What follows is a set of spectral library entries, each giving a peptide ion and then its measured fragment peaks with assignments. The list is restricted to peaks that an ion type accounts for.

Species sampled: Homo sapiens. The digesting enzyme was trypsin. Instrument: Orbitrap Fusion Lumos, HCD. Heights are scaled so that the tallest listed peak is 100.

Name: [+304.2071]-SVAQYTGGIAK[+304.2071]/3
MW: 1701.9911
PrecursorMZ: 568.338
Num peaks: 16
136.076 47 Y immonium
216.098 8 int. TGG
392.246 7 b1+
451.320 45 y1+
491.315 27 b2+
522.357 100 y2+
562.352 40 b3+
635.441 8 y3+
662.416 6 a4+
690.411 89 b4+
692.463 14 y4+
749.484 27 y5+
850.531 8 y6+
853.474 18 b5+
954.521 6 b6+
1068.564 32 b8+
Confidence in the match: 0.99

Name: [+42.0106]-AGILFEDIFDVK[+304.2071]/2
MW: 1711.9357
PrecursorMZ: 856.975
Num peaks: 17
233.165 11 int. LF-CO
256.165 39 a3+
261.160 9 int. LF
284.160 100 b3+
390.201 10 int. LFE
392.145 15 int. FED
397.244 68 b4+
451.320 79 y1+
505.230 20 int. LFED
544.313 14 b5+
550.389 50 y2+
665.416 25 y3+
812.484 66 y4+
925.566 10 y5+
1040.593 14 y6+
1169.636 14 y7+
1316.699 11 y8+
Confidence in the match: 0.99